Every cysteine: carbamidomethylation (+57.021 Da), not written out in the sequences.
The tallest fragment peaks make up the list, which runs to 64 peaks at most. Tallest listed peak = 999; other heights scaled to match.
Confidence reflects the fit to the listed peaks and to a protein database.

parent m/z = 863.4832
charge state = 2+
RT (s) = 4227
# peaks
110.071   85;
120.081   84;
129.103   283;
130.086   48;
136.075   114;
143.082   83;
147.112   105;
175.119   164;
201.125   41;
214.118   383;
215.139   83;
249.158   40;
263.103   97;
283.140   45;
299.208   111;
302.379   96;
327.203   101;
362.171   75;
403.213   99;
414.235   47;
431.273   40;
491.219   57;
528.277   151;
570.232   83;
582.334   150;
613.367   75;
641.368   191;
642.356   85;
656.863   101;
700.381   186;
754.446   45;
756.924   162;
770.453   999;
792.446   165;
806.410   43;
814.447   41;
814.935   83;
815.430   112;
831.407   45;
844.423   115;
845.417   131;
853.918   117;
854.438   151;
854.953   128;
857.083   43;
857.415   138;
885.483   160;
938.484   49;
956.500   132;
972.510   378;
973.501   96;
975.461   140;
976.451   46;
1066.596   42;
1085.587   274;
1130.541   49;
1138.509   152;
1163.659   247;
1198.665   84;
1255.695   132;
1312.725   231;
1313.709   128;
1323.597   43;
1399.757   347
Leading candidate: AAALSGGLLSDPELQRK (0.90)
Formula: C74H128N22O25 | From protein: Non-receptor tyrosine-protein kinase TNK1 (TNK1, Q13470) | Neutral mass: 1724.952 Da | Residues whose order the peaks leave open: P12-L14, Q15-R16
Peak annotations: 129.103: y(1)-H2O | 130.086: y(1)-NH3 | 143.082: b(2) | 147.112: y(1) | 201.125: int(LS) | 214.118: b(3) | 299.208: a(4) | 327.203: b(4) | 414.235: b(5) | 431.273: y(3) | 528.277: b(7) | 613.367: a(8) | 641.368: b(8) | 656.863: y(12)++ | 700.381: y(13)++ | 754.446: b(9) | 756.924: y(14)++ | 770.453: y(6) | 792.446: y(15)++ | 885.483: y(7) | 938.484: b(11)-H2O | 956.500: b(11) | 972.510: y(8) | 1085.587: y(9) | 1198.665: y(10) | 1255.695: y(11) | 1312.725: y(12) | 1399.757: y(13)

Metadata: The origin of the sample is Homo sapiens. Conditions of this sample: material: cultured breast cancer cells. The digesting enzyme was trypsin. Precursor fragmentation: HCD.